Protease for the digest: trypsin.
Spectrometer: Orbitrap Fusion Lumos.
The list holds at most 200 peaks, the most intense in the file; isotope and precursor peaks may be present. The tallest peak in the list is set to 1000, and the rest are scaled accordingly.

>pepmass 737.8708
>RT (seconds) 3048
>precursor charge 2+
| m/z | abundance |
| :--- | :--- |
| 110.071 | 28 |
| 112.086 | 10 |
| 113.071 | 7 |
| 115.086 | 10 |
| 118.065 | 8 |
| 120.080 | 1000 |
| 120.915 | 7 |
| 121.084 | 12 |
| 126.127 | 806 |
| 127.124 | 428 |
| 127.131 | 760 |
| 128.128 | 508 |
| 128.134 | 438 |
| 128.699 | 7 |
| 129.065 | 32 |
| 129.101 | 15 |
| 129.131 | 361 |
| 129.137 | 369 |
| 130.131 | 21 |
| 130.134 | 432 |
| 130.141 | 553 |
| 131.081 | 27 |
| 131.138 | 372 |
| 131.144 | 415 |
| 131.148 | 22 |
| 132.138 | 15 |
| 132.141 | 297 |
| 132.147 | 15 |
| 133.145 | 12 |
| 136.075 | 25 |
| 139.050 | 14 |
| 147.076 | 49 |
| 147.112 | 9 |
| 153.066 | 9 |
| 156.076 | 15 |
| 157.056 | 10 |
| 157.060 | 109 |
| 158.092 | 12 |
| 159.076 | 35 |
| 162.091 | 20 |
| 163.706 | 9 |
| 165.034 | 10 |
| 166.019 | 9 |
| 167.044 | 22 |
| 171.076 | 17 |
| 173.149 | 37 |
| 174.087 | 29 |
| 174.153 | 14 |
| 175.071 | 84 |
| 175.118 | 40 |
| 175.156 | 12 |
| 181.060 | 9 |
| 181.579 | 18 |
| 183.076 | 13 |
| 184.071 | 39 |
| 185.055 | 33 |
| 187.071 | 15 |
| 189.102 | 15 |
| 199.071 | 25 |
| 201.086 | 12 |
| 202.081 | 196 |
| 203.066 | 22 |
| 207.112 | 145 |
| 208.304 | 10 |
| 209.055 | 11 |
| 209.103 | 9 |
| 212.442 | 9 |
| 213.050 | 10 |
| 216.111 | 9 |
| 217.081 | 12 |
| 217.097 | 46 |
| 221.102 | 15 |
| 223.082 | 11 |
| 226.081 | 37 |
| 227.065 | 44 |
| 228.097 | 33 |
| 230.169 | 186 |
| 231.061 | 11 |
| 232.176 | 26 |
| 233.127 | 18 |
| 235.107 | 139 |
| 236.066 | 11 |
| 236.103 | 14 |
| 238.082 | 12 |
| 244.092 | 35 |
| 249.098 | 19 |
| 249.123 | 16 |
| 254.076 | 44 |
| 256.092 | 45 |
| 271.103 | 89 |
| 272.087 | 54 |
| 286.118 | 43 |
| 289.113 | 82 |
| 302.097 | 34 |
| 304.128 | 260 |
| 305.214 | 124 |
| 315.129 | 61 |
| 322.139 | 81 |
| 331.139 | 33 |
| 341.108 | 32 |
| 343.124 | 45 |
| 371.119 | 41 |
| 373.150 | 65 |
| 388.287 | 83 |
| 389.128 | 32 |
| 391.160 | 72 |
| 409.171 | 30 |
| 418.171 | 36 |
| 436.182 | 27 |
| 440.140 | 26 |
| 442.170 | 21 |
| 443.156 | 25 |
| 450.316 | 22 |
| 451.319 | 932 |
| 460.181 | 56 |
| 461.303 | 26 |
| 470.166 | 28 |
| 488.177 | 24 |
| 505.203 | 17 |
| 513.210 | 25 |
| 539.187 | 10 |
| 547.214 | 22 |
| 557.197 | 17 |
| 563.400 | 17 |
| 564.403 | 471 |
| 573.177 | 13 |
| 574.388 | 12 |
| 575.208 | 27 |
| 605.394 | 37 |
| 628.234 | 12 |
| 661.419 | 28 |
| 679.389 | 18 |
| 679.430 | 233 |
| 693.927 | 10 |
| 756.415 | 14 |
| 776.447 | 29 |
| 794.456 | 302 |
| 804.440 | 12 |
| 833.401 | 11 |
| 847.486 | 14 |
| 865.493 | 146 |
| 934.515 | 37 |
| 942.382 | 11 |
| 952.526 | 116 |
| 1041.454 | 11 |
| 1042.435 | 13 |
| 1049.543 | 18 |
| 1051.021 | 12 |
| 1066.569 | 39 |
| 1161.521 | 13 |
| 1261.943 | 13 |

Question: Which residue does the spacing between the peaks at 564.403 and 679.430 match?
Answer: The match is aspartate (D): gap 115.027, residue mass 115.027.

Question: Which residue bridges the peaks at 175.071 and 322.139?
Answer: A residue mass of 147.068, that of phenylalanine (F), matches the observed gap of 147.068.

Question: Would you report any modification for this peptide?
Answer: The answer is yes: a TMTpro tag on K11.

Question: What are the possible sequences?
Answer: SSFSNSADDIK(tmtpro)
Reliability: 99%

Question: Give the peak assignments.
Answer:
451.32 → y1
564.40 → y2
679.43 → y3
794.46 → y4
865.49 → y5
952.53 → y6
1066.57 → y7
175.07 → b2
322.14 → b3
409.17 → b4
661.42 → y3-H2O
776.45 → y4-H2O
847.49 → y5-H2O
934.52 → y6-H2O
1049.54 → y7-NH3
157.06 → b2-H2O
304.13 → b3-H2O
391.16 → b4-H2O
505.20 → b5-H2O
147.08 → a2
131.08 → int(SA-CO)
159.08 → int(SA)
174.09 → int(SN-CO)
184.07 → int(SN-H2O)
187.07 → int(AD)
202.08 → int(SN)
203.07 → int(DD-CO)
207.11 → int(SF-CO)
217.10 → int(SF-H2O)
231.06 → int(DD)
235.11 → int(SF)
271.10 → int(SNS-H2O)
289.11 → int(SNS)
302.10 → int(ADD)
389.13 → int(SADD)
436.18 → int(SFSN)
120.08 → immonium F
305.21 → cleaved tag
126.13 → tag reporter
127.12 → tag reporter
127.13 → tag reporter
128.13 → tag reporter
128.13 → tag reporter
129.13 → tag reporter
129.14 → tag reporter
130.13 → tag reporter
130.13 → tag reporter
130.14 → tag reporter
131.14 → tag reporter
131.14 → tag reporter
131.15 → tag reporter
132.14 → tag reporter
132.14 → tag reporter
132.15 → tag reporter
133.15 → tag reporter
121.08 → immonium F 13C

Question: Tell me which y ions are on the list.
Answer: y1, y2, y3, y4, y5, y6 and y7.

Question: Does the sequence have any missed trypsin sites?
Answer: Count: 0.